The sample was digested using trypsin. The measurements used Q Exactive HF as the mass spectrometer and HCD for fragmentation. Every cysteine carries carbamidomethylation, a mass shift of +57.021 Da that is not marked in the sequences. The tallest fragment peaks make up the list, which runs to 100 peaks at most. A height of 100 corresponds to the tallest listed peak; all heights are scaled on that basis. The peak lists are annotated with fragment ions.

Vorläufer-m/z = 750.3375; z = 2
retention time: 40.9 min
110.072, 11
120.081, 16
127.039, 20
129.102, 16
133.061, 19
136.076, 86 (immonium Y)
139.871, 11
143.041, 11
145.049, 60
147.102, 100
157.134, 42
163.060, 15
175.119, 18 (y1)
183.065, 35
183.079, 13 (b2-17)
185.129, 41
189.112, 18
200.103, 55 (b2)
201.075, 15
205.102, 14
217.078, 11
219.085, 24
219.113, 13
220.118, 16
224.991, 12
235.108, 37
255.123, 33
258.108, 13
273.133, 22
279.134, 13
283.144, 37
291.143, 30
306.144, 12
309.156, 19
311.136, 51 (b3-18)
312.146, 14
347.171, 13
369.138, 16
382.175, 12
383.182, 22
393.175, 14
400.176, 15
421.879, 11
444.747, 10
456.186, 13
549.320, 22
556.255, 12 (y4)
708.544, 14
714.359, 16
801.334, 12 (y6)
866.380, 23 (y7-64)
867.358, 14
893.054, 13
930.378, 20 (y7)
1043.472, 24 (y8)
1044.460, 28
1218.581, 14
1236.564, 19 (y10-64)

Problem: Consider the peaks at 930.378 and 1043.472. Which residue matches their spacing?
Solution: It works out to 113.094, which fits leucine or isoleucine (L/I) (residue mass 113.084).

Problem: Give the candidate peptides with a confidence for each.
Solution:
#1 AQEQLENMM[Oxidation]YAR (highly likely, 95%)

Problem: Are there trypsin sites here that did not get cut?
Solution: None.

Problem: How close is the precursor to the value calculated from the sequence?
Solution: From the calculated m/z, 750.3345, an error of +4.0 ppm follows.

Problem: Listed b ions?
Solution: b2.